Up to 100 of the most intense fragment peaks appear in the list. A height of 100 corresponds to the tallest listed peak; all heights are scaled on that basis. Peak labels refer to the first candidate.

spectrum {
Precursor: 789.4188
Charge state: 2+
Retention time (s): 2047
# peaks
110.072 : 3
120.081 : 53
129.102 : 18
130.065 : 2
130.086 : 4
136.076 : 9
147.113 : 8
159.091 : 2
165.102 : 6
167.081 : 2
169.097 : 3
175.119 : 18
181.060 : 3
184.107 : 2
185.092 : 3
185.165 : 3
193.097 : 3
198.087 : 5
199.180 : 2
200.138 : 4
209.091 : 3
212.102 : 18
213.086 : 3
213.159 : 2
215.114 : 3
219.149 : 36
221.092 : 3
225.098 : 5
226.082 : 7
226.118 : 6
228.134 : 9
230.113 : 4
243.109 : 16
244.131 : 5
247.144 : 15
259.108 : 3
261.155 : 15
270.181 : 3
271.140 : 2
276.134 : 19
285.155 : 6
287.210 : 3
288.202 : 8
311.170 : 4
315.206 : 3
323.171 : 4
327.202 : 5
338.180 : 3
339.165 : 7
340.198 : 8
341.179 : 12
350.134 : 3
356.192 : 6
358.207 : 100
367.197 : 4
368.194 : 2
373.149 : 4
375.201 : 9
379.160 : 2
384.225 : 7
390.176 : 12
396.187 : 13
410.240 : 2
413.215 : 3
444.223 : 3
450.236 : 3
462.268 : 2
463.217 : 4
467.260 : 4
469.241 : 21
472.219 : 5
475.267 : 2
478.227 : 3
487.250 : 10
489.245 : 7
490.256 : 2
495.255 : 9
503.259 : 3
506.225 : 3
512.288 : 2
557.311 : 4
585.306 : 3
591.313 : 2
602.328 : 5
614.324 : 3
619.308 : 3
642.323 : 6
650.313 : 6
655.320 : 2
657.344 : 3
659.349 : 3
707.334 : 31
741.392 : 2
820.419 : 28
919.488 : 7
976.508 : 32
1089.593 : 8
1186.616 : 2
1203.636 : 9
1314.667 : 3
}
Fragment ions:
  120.081 imm(F)
  129.102 y1-18
  130.086 y1-17
  136.076 imm(Y)
  147.113 y1
  184.107 int. PN-28
  185.165 int. VI-28
  193.097 int. GY-28
  200.138 int. NL-28
  212.102 int. PN
  213.159 int. VI
  215.114 int. QN-28
  219.149 a2
  221.092 int. GY
  228.134 int. NL
  243.109 int. QN
  244.131 y2-17
  247.144 b2
  261.155 y2
  270.181 int. LGV
  276.134 int. FQ
  285.155 int. NLG
  327.202 int. GVIG
  340.198 y3-18
  341.179 y3-17
  350.134 int. GYE
  356.192 int. QNL
  358.207 y3
  375.201 b3
  384.225 int. NLGV
  390.176 int. FQN
  413.215 int. QNLG
  463.217 int. IGYE
  469.241 y4-18
  472.219 b4-17
  487.250 y4
  489.245 b4
  503.259 int. FQNL
  585.306 b5-17
  602.328 b5
  642.323 b6-17
  650.313 y5
  657.344 y12-18^2
  659.349 b6
  707.334 y6
  741.392 b7-17
  820.419 y7
  919.488 y8
  976.508 y9
  1089.593 y10
  1186.616 y11-17
  1203.636 y11
  1314.667 y12-17
Call: VFQNLGVIGYEPNK (almost certain, 99%)
Modifications: none | Molecular formula: C73H112N18O21 | Share of listed intensity explained: 77% | Bond coverage: 12 of 13 | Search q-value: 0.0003 | Source protein: Phospholipid:diacylglycerol acyltransferase (LRO1, P40345) | Protein positions: 265-278 | Observed mass: 1576.823 Da | Stretches of unproven order: V1-F2

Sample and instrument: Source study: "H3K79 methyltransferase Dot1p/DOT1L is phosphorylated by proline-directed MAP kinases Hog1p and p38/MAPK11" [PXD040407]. Sample organism: Saccharomyces cerevisiae. Sample details: material: purified Dot1p protein (gel band). Digest: trypsin. The peptides were measured on Q Exactive HF.